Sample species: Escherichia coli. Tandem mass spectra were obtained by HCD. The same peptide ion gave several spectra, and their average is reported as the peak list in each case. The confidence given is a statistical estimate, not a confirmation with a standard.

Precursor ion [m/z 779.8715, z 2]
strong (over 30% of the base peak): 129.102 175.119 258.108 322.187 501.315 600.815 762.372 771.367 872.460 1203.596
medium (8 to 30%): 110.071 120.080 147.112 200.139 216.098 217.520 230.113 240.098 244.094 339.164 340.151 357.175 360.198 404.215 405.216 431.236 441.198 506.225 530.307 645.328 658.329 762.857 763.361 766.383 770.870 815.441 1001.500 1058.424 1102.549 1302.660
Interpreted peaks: 175.119 y(1) | 216.098 a(2) | 244.094 b(2) | 501.315 y(4) | 600.815 y(9)²⁺ | 658.329 y(10)²⁺ | 770.870 parent-H2O²⁺ | 1058.424 b(8)
Top hit: NEDQNWRDNLVR [90%]
Chemical formula: C64H99N23O23
Bond coverage: 4 of 11
Protein match: Flagellar motor switch protein FliM (fliM, P06974)
Species: Escherichia coli